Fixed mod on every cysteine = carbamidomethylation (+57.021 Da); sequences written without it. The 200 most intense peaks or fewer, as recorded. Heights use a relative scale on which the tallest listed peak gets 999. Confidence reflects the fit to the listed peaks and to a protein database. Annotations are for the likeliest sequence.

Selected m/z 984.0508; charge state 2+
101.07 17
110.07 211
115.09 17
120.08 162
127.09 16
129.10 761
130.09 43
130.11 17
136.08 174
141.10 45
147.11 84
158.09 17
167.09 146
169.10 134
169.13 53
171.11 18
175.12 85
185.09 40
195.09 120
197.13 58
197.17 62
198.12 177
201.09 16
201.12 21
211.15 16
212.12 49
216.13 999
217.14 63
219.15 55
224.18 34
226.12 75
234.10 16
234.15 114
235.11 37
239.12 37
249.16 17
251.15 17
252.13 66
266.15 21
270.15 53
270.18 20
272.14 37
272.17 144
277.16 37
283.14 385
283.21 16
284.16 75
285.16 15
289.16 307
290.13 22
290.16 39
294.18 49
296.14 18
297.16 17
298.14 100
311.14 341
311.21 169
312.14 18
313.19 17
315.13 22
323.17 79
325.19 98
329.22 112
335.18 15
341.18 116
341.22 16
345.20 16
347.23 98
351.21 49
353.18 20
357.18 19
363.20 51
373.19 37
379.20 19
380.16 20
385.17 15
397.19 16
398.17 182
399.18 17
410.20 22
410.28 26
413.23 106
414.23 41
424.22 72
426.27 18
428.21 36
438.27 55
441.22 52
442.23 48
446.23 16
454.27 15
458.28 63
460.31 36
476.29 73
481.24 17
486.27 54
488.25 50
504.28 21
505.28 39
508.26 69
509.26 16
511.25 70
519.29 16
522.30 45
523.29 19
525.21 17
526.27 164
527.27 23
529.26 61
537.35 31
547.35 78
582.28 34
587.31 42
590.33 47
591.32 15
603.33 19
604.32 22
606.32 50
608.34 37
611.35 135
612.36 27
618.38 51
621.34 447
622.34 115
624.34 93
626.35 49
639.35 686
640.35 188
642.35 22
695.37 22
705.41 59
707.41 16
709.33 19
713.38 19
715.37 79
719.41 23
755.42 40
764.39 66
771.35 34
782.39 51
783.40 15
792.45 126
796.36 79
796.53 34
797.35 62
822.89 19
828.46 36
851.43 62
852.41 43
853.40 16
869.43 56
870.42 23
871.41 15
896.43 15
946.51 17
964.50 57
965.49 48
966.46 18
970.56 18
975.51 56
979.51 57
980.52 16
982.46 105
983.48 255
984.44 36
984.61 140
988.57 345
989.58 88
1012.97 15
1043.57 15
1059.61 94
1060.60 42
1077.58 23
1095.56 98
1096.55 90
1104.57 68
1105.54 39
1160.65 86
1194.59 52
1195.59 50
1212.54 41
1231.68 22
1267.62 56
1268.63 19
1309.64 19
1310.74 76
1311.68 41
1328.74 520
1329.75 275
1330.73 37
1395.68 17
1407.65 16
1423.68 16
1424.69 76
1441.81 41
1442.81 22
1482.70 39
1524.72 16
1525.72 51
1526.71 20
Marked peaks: 147.11 (y1) | 234.15 (y2) | 347.23 (y3) | 460.31 (y4) | 547.35 (y5) | 618.38 (y6) | 705.41 (y7) | 792.45 (y8) | 988.57 (y10) | 1059.61 (y11) | 1160.65 (y12) | 1231.68 (y13) | 1328.74 (y14) | 311.14 (b2) | 398.17 (b3) | 526.27 (b4) | 639.35 (b5) | 129.10 (y1-H2O) | 130.09 (y1-NH3) | 216.13 (y2-H2O) | 329.22 (y3-H2O) | 970.56 (y10-H2O) | 486.27 (y10-NH3^2+) | 1310.74 (y14-H2O) | 380.16 (b3-H2O) | 508.26 (b4-H2O) | 621.34 (b5-H2O) | 283.14 (a2) | 611.35 (a5) | 141.10 (internal PA-CO) | 169.10 (internal PA) | 169.13 (internal PV-CO) | 197.13 (internal PV) | 201.12 (internal SI) | 211.15 (internal LP) | 235.11 (internal FS) | 252.13 (internal PAT-H2O) | 266.15 (internal PVS-H2O) | 270.15 (internal PAT) | 284.16 (internal PVS) | 341.18 (internal PATA) | 345.20 (internal FSK-H2O) | 363.20 (internal FSK) | 426.27 (internal SKLP) | 442.23 (internal PVSSA) | 476.29 (internal FSKL) | 529.26 (internal PVSSAS) | 120.08 (imm(F)) | 136.08 (imm(Y)) | 130.11 (y1-H2O M+1) | 217.14 (y2-H2O M+1) | 312.14 (b2 M+1) | 399.18 (b3 M+1) | 509.26 (b4-H2O M+1) | 527.27 (b4 M+1) | 622.34 (b5-H2O M+1) | 640.35 (b5 M+1) | 989.58 (y10 M+1) | 1060.60 (y11 M+1) | 1329.75 (y14 M+1)
Rank 1: YFSKLPATAPVSSASILSK 0.99
Modified residues: none; Molecular formula: C91H147N21O27; Calculated monoisotopic mass: 1966.0775 Da; Precursor mass error: +4.8 ppm; Matched intensity: 56%; Cleavages seen: 16 of 18; Protein match: Mitochondrial-processing peptidase subunit beta (pep, P11913); Organism: Neurospora crassa

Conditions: Species: Neurospora crassa. The sample: strain: FGSC 2489; genotype: wild type; medium: Vogel's salts, pre-grown on 2% sucrose; treatment: cellobiose; dose: 0.5%; time: 2 minute. Digestion: trypsin. Analysis was carried out on Q Exactive.